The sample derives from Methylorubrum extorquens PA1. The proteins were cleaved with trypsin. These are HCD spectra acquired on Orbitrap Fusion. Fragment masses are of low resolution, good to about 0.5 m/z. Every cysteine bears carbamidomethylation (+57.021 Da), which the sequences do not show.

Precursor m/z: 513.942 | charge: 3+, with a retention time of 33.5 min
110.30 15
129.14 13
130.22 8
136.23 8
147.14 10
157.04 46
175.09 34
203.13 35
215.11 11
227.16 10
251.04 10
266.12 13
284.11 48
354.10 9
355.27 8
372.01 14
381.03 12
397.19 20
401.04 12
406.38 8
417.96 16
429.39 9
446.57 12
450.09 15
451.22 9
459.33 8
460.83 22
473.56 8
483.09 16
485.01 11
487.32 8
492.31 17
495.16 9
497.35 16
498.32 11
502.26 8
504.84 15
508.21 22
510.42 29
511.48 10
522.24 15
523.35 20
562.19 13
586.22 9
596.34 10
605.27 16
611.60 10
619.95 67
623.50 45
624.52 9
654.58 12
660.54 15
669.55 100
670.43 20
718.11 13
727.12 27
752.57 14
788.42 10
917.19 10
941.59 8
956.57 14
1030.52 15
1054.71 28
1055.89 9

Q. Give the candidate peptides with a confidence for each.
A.
1. SDVDRNTELLLHK	0.99

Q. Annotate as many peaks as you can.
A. y1-H2O (129.14); y1 (147.14); a2 (175.09); b2 (203.13); y2 (284.11); y3 (397.19); b8 2+ (459.33); precursor-H2O 3+ (508.21); y4 (510.42); y4 M+1 (511.48); y10 2+ (619.95); y5 (623.50); y5 M+1 (624.52); y11 2+ (669.55); y12 2+ (727.12); y6 (752.57); b7 (788.42); b9 (1030.52)